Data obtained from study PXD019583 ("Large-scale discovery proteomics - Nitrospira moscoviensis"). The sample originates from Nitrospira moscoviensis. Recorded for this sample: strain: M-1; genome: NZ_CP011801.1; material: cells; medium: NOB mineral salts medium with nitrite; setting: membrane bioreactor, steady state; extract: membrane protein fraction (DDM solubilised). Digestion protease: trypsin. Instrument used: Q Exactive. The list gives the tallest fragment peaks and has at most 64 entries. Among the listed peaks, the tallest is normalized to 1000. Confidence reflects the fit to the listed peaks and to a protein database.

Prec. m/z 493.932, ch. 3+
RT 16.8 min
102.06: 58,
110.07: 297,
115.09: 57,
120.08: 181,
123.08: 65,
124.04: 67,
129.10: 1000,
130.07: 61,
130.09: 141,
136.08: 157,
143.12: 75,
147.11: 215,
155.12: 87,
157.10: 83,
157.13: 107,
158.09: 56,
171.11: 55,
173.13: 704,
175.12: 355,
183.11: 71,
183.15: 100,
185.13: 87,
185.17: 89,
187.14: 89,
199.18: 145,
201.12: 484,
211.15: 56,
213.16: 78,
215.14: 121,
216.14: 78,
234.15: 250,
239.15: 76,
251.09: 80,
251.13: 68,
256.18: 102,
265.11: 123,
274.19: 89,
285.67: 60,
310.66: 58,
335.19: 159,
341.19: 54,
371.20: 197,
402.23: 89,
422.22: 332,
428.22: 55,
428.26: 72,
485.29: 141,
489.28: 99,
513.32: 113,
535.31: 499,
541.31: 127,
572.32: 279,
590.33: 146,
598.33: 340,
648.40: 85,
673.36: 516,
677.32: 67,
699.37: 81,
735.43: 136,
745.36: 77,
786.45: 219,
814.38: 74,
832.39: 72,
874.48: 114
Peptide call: VRN(+0.98)GIGM(+15.99)SILSTSK
Conf.: 0.98
Could also be: nothing close
Mods: deamidation on N3 and oxidation on M7
Calculated monoisotopic mass: 1478.7763 Da
Explained intensity: 39%
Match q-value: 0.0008
Protein match: Small ribosomal subunit protein uS8 (rpsH, A0A0K2G9M0)
Location: 96-109
Protein's organism: Nitrospira moscoviensis
Ions assigned:
129.10,y1-H2O
130.09,y1-NH3
147.11,y1
216.14,y2-H2O
234.15,y2
239.15,b2-NH3
256.18,b2
335.19,y3
371.20,b3
422.22,y4
428.22,b4
535.31,y5
541.31,b5
598.33,b6
648.40,y6
735.43,y7
745.36,b7
814.38,b8-H2O
832.39,b8